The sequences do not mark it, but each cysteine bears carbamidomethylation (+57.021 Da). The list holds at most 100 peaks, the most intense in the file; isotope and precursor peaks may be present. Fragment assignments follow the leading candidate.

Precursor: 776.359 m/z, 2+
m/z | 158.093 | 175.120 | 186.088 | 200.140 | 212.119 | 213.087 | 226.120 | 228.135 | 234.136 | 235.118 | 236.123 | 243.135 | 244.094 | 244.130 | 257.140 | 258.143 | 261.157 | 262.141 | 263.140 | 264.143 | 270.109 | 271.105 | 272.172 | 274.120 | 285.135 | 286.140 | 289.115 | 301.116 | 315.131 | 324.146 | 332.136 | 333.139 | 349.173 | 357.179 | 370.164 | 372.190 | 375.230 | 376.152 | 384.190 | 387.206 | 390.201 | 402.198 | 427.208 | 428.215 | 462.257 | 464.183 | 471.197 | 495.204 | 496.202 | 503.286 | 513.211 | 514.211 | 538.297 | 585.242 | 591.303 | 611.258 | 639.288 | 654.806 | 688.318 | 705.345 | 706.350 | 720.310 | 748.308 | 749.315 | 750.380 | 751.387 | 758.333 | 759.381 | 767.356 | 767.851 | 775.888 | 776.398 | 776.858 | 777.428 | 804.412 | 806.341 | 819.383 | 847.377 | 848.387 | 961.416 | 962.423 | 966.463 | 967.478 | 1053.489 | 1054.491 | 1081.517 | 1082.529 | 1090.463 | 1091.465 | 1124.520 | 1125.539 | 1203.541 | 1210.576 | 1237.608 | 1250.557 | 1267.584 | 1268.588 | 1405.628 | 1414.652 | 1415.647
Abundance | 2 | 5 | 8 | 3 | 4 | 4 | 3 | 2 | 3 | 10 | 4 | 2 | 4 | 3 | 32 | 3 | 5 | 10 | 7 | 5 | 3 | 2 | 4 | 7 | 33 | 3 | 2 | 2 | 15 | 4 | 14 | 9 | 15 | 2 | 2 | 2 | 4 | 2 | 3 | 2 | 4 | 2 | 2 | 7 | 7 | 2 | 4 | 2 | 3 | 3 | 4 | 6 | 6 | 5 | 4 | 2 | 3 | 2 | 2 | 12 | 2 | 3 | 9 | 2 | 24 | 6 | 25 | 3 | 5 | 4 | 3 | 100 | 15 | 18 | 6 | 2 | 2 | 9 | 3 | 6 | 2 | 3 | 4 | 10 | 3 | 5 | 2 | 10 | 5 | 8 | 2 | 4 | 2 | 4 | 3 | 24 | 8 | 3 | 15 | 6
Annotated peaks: {"262.141": "y2", "349.173": "y3", "462.257": "y4", "591.303": "y5", "705.345": "y6", "804.412": "y7", "967.478": "y8", "1081.517": "y9", "1267.584": "y11", "1414.652": "y12", "285.135": "b2", "471.197": "b4", "585.242": "b5", "748.308": "b6", "847.377": "b7", "961.416": "b8", "1090.463": "b9", "1203.541": "b10", "244.130": "y2-H2O", "688.318": "y6-NH3", "1250.557": "y11-NH3", "324.146": "b3-H2O", "257.140": "a2", "720.310": "a6", "819.383": "a7", "767.356": "p-H2O^2", "243.135": "int(EL)", "244.094": "int(EN)", "263.140": "int(YV)", "301.116": "int(GEN)", "357.179": "int(NEL)", "258.143": "a2 isotope", "286.140": "b2 isotope", "706.350": "y6 isotope", "749.315": "b6 isotope", "767.851": "p-H2O^2 isotope", "848.387": "b7 isotope", "962.423": "b8 isotope", "1082.529": "y9 isotope", "1091.465": "b9 isotope", "1268.588": "y11 isotope", "1415.647": "y12 isotope"}
Call: HFGENYVNELSDK, confident, 99%
PTMs: none
Intensity explained: 42%
Source protein: Pyridoxal phosphate homeostasis protein (693086, Q2F662)
Order not shown by the fragments: G3-E4, D12-K13

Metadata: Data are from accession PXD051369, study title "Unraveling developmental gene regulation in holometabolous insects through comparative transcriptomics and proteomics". Origin (species): Bombyx mori. The peptides result from digestion with trypsin. Recorded with HCD fragmentation (instrument: Orbitrap Exploris 480).